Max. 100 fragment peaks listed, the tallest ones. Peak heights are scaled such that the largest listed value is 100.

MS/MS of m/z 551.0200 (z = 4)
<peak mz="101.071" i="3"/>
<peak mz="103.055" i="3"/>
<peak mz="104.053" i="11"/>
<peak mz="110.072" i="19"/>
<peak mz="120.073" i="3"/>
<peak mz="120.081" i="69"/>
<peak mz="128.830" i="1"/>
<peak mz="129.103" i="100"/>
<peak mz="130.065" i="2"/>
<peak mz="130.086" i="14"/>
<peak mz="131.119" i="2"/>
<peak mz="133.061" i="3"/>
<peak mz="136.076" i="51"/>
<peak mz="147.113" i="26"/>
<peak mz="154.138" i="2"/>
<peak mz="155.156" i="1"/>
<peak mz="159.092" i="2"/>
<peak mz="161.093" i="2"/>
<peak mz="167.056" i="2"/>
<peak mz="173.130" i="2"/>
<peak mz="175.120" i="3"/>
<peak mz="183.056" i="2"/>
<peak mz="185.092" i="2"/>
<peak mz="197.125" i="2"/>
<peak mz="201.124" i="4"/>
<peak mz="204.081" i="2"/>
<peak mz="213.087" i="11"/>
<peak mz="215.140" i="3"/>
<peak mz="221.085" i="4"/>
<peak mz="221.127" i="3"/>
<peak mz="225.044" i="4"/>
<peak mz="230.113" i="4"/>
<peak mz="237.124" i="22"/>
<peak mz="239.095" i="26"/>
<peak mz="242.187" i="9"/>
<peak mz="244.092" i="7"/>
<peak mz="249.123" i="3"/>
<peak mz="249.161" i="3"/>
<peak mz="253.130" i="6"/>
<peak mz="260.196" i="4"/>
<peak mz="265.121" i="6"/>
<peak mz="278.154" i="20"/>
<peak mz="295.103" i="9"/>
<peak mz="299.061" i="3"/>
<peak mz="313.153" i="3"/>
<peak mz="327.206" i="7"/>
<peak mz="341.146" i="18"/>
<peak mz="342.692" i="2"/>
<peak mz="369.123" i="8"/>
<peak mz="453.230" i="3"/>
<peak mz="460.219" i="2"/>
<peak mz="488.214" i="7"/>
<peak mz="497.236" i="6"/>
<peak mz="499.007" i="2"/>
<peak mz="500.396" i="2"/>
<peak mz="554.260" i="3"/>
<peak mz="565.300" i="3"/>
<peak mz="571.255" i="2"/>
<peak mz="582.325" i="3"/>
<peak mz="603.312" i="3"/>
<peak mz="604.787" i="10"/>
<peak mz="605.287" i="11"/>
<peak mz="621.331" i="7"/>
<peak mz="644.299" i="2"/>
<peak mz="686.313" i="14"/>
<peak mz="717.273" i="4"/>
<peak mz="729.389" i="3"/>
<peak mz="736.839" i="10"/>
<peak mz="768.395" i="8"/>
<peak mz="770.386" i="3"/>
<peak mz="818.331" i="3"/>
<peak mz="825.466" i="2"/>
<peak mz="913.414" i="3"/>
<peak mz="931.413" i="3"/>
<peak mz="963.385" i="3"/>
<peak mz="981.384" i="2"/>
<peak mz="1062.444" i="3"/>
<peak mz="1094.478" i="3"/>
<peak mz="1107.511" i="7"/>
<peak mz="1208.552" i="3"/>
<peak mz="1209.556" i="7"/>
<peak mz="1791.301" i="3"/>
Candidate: IKPDQFTYTSDHFETIMK
P(correct): 99%
Other contenders: -
Modified residues: none
Molecular formula: C100H149N23O31S
Error: -0.1 ppm
Intensity explained: 70%
Bond coverage: 11 of 17
From protein: Bifunctional glutamate/proline--tRNA ligase (EPRS1, P07814)
Taxon: Homo sapiens
Precursor neutral mass: 2200.051 Da
Interpreted peaks: 101.071 is imm. Q, 104.053 is imm. M, 110.072 is imm. H, 120.081 is imm. F, 129.103 is y1-H2O+, 130.086 is y1-NH3+, 136.076 is imm. Y, 147.113 is y1+, 185.092 is internal PD-CO, 213.087 is internal PD, 215.140 is internal TI, 221.127 is internal FT-CO, 242.187 is b2+, 244.092 is internal DQ, 249.123 is internal FT, 278.154 is y2+, 341.146 is internal PDQ, 453.230 is y7++, 488.214 is internal PDQF, 554.260 is y9++, 565.300 is b5-NH3+, 582.325 is b5+, 603.312 is y5-H2O+, 604.787 is y10++, 605.287 is y10++ 13C, 621.331 is y5+, 686.313 is y11++, 729.389 is b6+, 736.839 is y12++, 768.395 is y6+, 1107.511 is y9+, 1208.552 is y10+

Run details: Species sampled: Homo sapiens. Recorded for this sample: material: cell line. Fragmentation was done with HCD.